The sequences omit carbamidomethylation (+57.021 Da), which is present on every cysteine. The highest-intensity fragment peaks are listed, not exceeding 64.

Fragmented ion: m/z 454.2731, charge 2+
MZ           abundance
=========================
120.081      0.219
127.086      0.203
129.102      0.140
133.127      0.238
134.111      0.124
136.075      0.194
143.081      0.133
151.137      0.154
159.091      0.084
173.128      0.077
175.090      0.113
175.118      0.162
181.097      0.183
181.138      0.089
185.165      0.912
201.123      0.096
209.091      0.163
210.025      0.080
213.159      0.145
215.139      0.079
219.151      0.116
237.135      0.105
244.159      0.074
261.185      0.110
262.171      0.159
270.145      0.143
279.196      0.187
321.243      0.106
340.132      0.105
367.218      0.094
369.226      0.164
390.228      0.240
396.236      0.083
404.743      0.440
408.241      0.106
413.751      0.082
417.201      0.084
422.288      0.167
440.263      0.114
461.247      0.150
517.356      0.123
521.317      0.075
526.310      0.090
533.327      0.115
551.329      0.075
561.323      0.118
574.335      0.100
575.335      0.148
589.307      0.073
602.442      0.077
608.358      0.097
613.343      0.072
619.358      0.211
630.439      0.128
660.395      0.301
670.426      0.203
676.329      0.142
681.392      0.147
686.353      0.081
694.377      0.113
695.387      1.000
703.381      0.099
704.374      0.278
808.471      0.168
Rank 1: VISSIEQK[+4.0251]
P(correct): 50%
Other contenders: VLSSIEQK[+4.0251] (confidence 50%)
These differ only by I and L, which have the same mass.
Labelled peaks, assuming the first:
151.137	y1
279.196	y2
408.241	y3
521.317	y4
608.358	y5
695.387	y6
808.471	y7
404.743	y7²⁺
213.159	b2
133.127	y1-H2O
134.111	y1-NH3
261.185	y2-H2O
262.171	y2-NH3
390.228	y3-H2O
185.165	a2
417.201	SSIE internal

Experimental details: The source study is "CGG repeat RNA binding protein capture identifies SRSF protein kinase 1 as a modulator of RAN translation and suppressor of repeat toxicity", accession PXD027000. The sample was obtained from Homo sapiens. Sample conditions: strain: HEK293T; material: cells; extract: FLAG pull-down of PP7-tagged RNA. Enzyme used for proteolysis: trypsin. Fragment spectra were generated by HCD and measured on Orbitrap Fusion.